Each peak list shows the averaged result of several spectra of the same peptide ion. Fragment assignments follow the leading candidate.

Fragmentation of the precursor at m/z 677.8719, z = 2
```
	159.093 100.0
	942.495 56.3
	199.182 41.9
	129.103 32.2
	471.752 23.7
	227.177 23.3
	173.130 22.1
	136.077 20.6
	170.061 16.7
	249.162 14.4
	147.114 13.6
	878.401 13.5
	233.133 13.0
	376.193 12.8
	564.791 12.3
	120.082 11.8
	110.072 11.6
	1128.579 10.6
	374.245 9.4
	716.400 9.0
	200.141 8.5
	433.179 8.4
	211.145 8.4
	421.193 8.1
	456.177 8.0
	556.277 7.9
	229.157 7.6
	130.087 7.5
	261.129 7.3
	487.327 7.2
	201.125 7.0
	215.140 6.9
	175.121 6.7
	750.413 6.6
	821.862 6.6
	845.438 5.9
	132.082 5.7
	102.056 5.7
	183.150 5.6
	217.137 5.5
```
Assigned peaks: y1 = 147.114; y3 = 374.245; y4 = 487.327; y6 = 716.400; y7 = 845.438; y8 = 942.495; y8++ = 471.752; y9 = 1128.579; y9++ = 564.791; b2 = 227.177; y1-H2O = 129.103; y1-NH3 = 130.087; y9-NH3++ = 556.277; a2 = 199.182; internal PEND = 456.177; imm. E = 102.056; imm. W = 159.093
Candidate sequences:
* IIWPENDINLK - fairly high, 90%
Formula: C63H99N15O18; Matched intensity: 61%; Bonds covered: 7 of 10; Residues the ladder does not order: N6-D7, N9-L10

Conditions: The sample is from Escherichia coli. The fragmentation method was HCD.